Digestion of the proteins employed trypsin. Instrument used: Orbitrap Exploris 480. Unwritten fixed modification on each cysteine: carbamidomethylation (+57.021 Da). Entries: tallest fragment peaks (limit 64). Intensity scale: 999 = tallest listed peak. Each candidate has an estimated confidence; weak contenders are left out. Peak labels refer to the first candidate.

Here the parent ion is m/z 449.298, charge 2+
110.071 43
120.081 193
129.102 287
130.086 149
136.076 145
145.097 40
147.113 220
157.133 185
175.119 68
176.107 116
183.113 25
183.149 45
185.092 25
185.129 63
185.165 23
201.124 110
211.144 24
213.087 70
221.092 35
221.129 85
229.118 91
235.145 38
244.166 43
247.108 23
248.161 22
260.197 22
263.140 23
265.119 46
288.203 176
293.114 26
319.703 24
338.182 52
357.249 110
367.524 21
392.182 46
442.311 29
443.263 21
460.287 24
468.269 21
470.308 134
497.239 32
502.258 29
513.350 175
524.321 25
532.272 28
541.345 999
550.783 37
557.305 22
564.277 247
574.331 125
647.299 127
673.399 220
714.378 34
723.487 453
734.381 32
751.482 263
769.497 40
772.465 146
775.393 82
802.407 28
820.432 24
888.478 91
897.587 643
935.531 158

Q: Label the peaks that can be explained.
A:
  147.113 y1
  260.197 y2
  357.249 y3
  470.308 b4
  541.345 b5
  319.703 b6(2+)
  751.482 b7
  129.102 y1-18
  130.086 y1-17
  524.321 b5-17
  442.311 a4
  513.350 a5
  723.487 a7
  897.587 precursor

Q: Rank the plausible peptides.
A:
- RSLLAPLK, 0.90